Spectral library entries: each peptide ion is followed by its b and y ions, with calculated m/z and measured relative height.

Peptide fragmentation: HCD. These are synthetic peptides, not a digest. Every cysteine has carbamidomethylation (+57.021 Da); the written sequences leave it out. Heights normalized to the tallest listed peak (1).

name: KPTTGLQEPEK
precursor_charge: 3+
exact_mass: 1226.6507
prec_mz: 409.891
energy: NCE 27
Mz: [147.1128,187.1077,226.1550,276.1554,299.6816,315.6583,327.2027,363.7109,372.2003,373.2082,428.2504,485.2718,502.2508,598.3559,630.3093,726.4145,743.3934,800.4149,855.4570]
i: [0.150,0.050,0.080,0.080,0.030,0.040,0.030,0.020,0.010,0.720,0.040,1.000,0.230,0.530,0.290,0.110,0.020,0.020,0.020]
annotation: ["y1+","y3++","b2+","y2+","b6++","y5++","b3+","b7++","y6++","y3+","b4+","b5+","y4+","b6+","y5+","b7+","y6+","y7+","b8+"]

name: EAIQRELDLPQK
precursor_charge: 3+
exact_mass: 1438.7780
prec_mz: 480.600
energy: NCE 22
Mz: [147.1128,186.6157,201.0870,243.1577,275.1714,357.2133,372.2242,485.3082,499.7851,563.8144,583.3142,600.3351,620.3564,655.8750,713.4192,842.4618]
i: [0.040,0.030,0.060,0.030,0.010,0.030,0.470,0.230,0.760,1.000,0.020,0.640,0.400,0.070,0.100,0.030]
annotation: ["y1+","y3++","b2+","y4++","y2+","y6++","y3+","y4+","y8++","y9++","b10++","y5+","y10++","y11++","y6+","y7+"]

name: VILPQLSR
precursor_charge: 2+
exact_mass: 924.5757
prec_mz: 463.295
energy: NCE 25
Mz: [213.1598,300.6768,326.2438,357.2189,375.2350,503.2936,600.3464,713.4304,826.5145]
i: [0.730,0.410,0.120,0.370,0.020,0.040,1.000,0.500,0.030]
annotation: ["b2+","y5++","b3+","y6++","y3+","y4+","y5+","y6+","y7+"]

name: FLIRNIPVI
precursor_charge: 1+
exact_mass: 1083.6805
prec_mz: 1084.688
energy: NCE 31
Mz: [261.1598,328.2231,530.3449,644.3879,757.4719,953.5931]
i: [0.589,0.433,1.000,0.755,0.878,0.411]
annotation: ["b2+","y3+","b4+","b5+","b6+","b8+"]

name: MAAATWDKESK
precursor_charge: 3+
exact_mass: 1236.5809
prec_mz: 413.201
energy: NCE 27
Mz: [147.1128,203.0849,234.1448,246.1448,274.1220,303.6583,363.1874,396.6980,447.2218,482.7404,491.2824,518.2589,553.7775,606.3093,792.3887,875.4080,893.4363,964.4734,1035.5105]
i: [0.190,0.320,0.500,0.020,0.070,0.010,0.090,0.140,0.580,0.600,0.220,0.830,1.000,0.410,0.470,0.030,0.380,0.220,0.020]
annotation: ["y1+","b2+","y2+","y4++","b3+","y5++","y3+","y6++","y7++","y8++","y4+","y9++","y10++","y5+","y6+","b8+","y7+","y8+","y9+"]

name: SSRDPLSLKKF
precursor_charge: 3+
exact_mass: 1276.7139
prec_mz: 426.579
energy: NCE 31
Mz: [166.0863,223.6033,268.1837,272.1297,294.1812,311.6998,328.6718,331.1725,368.2418,372.1878,416.7682,422.2762,446.1994,535.3602,543.2521,556.8248,595.8482,622.3923,656.3362,735.4763,743.3682,856.4523,984.5472]
i: [0.080,0.280,0.020,0.310,0.310,0.070,0.040,0.060,0.010,0.030,0.240,0.200,1.000,0.070,0.560,0.060,0.040,0.480,0.120,0.040,0.040,0.040,0.020]
annotation: ["y1+","b4++","y4++","b5++","y2+","y5++","b6++","b3+","y6++","b7++","y7++","y3+","b4+","y4+","b5+","b10++","y10++","y5+","b6+","y6+","b7+","b8+","b9+"]

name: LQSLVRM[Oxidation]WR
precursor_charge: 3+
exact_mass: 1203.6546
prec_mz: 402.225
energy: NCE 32
Mz: [175.1190,242.1499,329.1819,361.1983,382.2052,438.7473,482.2633,508.2337,546.2925]
i: [0.440,0.200,0.040,0.120,0.080,0.120,1.000,0.080,0.720]
annotation: ["y1+","b2+","b3+","y2+","y5++","y6++","y7++","y3+","y8++"]

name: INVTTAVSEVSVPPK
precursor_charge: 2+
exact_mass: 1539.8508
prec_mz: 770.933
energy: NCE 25
Mz: [147.1128,228.1343,327.2027,341.2183,428.2504,440.2867,527.3188,600.3351,626.3872,699.4036,755.4298,842.4618,941.5302,1012.5673,1014.5466,1113.6150,1200.6471,1214.6627,1313.7311]
i: [0.016,0.436,0.226,1.000,0.097,0.032,0.016,0.065,0.016,0.081,0.065,0.306,0.290,0.242,0.081,0.323,0.032,0.436,0.129]
annotation: ["y1+","b2+","b3+","y3+","b4+","y4+","y5+","b6+","y6+","b7+","y7+","y8+","y9+","y10+","b10+","y11+","b12+","y12+","y13+"]

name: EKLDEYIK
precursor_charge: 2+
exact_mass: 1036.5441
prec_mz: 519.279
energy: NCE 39
Mz: [147.1128,258.1448,260.1969,371.2289,423.2602,454.7580,486.2558,552.3028,615.2985,667.3297,778.3618,780.4138,891.4458,908.5088]
i: [1.000,0.101,0.576,0.131,0.303,0.051,0.071,0.293,0.051,0.455,0.040,0.657,0.010,0.020]
annotation: ["y1+","b2+","y2+","b3+","y3+","y7++","b4+","y4+","b5+","y5+","b6+","y6+","b7+","y7+"]

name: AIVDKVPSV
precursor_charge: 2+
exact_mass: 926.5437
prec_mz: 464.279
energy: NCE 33
Mz: [118.0863,185.1284,205.1183,284.1969,302.1711,372.2185,399.2238,401.2395,529.3344,626.3872,644.3614,743.4298,810.4720]
i: [0.070,0.580,0.100,0.030,1.000,0.010,0.020,0.140,0.060,0.130,0.210,0.180,0.010]
annotation: ["y1+","b2+","y2+","b3+","y3+","y7++","b4+","y4+","y5+","b6+","y6+","y7+","b8+"]

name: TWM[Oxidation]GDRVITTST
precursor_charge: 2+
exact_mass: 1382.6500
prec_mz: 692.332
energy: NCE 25
Mz: [120.0655,207.0975,288.1343,308.1452,409.1929,431.6974,435.1697,488.2395,522.2770,538.7633,548.7688,589.2872,632.8032,641.8085,763.3192,777.4465,862.3876,892.4734,949.4949,975.4717,1076.5193,1096.5303,1177.5670,1264.5990]
i: [0.110,0.430,0.440,0.190,0.220,0.060,0.040,0.110,0.050,0.190,0.030,0.160,0.120,0.060,0.050,0.030,0.180,0.030,0.340,1.000,0.580,0.650,0.420,0.080]
annotation: ["y1+","y2+","b2+","y3+","y4+","b7++","b3+","b8++","y5+","b9++","y10++","b10++","b11++","y11++","b6+","y7+","b7+","y8+","y9+","b8+","b9+","y10+","b10+","b11+"]

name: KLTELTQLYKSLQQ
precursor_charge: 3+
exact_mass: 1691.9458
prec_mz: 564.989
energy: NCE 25
Mz: [147.0764,242.1863,275.1350,343.7078,383.7083,407.7371,440.2504,464.2791,472.2766,475.2511,504.2797,545.8108,585.3607,603.3461,653.3743,675.8668,686.4083,709.9163,766.4094,773.9456,814.4669,879.4935,927.5510,1007.5520,1090.6143]
i: [0.500,0.040,0.040,0.130,0.030,0.150,0.090,0.150,0.080,0.020,0.030,0.020,0.270,0.120,0.100,0.020,0.220,0.380,0.320,1.000,0.480,0.140,0.210,0.020,0.130]
annotation: ["y1+","b2+","y2+","b6++","y6++","b7++","y7++","b8++","b4+","y4+","y8++","b9++","b5+","y5+","b11++","y11++","b6+","b12++","y6+","b13++","b7+","y7+","b8+","y8+","b9+"]

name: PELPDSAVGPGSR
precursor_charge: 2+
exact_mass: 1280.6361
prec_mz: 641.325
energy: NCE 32
Mz: [175.1190,227.1026,340.1867,416.2252,471.7356,473.2467,528.2776,552.2664,572.3151,643.3522,730.3842,845.4112,942.4639,1055.5480,1184.5906]
i: [0.040,0.840,0.270,0.040,0.130,0.130,0.080,0.010,0.080,0.040,0.210,0.100,1.000,0.160,0.060]
annotation: ["y1+","b2+","b3+","y4+","y10++","y5+","y11++","b5+","y6+","y7+","y8+","y9+","y10+","y11+","y12+"]